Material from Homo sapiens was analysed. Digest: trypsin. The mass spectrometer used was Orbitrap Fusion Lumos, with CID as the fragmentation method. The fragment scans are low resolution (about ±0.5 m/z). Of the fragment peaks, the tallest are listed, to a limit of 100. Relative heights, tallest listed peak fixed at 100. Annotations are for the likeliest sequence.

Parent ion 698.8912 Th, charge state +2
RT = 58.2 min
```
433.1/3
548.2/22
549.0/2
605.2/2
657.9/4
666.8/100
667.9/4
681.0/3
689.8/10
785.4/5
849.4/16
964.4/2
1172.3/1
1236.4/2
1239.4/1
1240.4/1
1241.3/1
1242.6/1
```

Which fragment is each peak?
ion	m/z
y5	849.4
y6 +D	964.4
b1 +(tmtpro)-Q	433.1
b3 +DG	605.2
b2 or y2	548.2
precursor-H2O^2	689.8

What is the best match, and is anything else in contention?
(tmtpro)-QDGPM(ox)PK(tmtpro)
Assignment confidence: good

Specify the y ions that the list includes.
y5 and y6.